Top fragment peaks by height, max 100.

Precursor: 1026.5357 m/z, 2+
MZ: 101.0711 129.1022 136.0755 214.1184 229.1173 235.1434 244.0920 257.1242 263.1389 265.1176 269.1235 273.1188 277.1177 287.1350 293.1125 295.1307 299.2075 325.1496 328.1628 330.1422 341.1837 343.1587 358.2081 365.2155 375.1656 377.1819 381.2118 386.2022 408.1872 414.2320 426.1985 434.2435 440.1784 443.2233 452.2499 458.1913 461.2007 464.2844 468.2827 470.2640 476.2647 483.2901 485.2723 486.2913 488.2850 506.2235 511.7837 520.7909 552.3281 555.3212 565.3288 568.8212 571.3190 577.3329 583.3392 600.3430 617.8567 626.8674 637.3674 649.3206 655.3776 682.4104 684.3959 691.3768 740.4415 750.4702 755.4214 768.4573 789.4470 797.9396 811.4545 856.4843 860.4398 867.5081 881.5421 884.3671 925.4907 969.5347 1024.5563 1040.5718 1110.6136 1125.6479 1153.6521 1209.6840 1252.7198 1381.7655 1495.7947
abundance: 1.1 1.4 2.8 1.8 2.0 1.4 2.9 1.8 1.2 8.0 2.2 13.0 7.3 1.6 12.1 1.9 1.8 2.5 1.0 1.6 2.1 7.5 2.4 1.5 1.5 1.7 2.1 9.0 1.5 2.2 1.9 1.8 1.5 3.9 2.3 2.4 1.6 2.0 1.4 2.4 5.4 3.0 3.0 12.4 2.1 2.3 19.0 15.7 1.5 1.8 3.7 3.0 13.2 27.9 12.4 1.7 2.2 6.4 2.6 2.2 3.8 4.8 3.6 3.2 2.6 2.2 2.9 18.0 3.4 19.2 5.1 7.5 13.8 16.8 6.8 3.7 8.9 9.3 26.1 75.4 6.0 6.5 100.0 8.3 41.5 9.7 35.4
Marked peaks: {"101.0711": "imm Q", "136.0755": "imm Y", "214.1184": "internal NV", "229.1173": "internal VE", "235.1434": "internal VY-28", "244.0920": "internal EN", "263.1389": "internal VY", "265.1176": "internal YE-28", "273.1188": "b3", "277.1177": "y2-18", "293.1125": "internal YE", "295.1307": "y2", "299.2075": "internal IGK", "325.1496": "internal VEN-18", "343.1587": "internal VEN", "358.2081": "a4", "377.1819": "internal NVY", "386.2022": "b4", "426.1985": "b5-17", "440.1784": "y3-18", "443.2233": "b5", "458.1913": "y3", "476.2647": "b10-18^2", "485.2723": "b10^2", "506.2235": "internal ENVY", "511.7837": "b11-18^2", "520.7909": "b11^2", "568.8212": "b12-17^2", "571.3190": "b6", "577.3329": "b12^2", "617.8567": "b13-18^2", "626.8674": "b13^2", "691.3768": "b14^2", "797.9396": "b16^2", "969.5347": "b10", "1040.5718": "b11", "1153.6521": "b12", "1252.7198": "b13", "1381.7655": "b14", "1495.7947": "b15"}
Ranking:
#1 SGQIGKPSITALVENVYEF: 99%
Chemical formula: C93H146N22O30
Calculated mass: 2051.0575 Da
Share of listed intensity explained: 68%
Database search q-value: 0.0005
Protein match: Uncharacterized protein (PPAR00522_LOCUS17673, A0A7S0VB51)
Protein positions: 208-226
Residues whose order the peaks leave open: S1-Q3, P7-T10, E18-F19

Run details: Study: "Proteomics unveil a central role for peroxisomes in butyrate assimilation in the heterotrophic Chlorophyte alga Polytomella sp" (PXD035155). Sample: Polytomella sp. SAG 198.80. Experimental condition: strain: SAG 198.80; material: cells; medium: HAP medium with acetate (1 gC/L); time: exponential growth phase. enzyme=trypsin. Instrument = Q Exactive HF.